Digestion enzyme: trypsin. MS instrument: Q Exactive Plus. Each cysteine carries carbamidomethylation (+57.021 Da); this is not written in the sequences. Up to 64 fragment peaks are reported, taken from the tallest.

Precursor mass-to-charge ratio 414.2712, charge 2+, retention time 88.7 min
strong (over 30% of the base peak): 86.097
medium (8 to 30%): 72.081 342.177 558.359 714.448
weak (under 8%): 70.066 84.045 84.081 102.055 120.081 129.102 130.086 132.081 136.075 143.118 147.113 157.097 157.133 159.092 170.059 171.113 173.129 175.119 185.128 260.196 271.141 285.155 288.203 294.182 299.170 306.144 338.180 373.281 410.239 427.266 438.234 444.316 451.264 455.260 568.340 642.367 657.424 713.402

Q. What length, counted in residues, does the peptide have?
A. Its length is 8 residues.

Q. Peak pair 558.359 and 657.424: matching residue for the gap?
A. The gap comes to 99.065. The residue that fits is valine (V), residue mass 99.068.

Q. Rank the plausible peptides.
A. LGVNALLK (99%)

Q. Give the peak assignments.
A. 86.097 -> imm L/I; 72.081 -> imm V; 714.448 -> y7; 558.359 -> y5; 342.177 -> int GVNA; 129.102 -> y1-H2O; 171.113 -> b2; 147.113 -> y1; 657.424 -> y6; 84.081 -> imm K-NH3; 260.196 -> y2; 299.170 -> int NAL; 143.118 -> a2; 157.133 -> int AL-CO; 455.260 -> b5; 130.086 -> y1-NH3; 373.281 -> y3; 427.266 -> a5; 185.128 -> int AL; 271.141 -> int GVN; 444.316 -> y4; 285.155 -> int VNA; 438.234 -> b5-NH3; 157.097 -> int GV; 568.340 -> b6

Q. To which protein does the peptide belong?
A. T-complex protein 1 subunit theta, putative (PBANKA_0310900, A0A509AF03), residues 6 to 13.

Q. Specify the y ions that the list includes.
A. y1, y2, y3, y4, y5, y6 and y7.

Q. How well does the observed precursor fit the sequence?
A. Against the calculated m/z of 414.2711, the error is +0.3 ppm.

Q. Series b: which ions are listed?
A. b2, b5 and b6.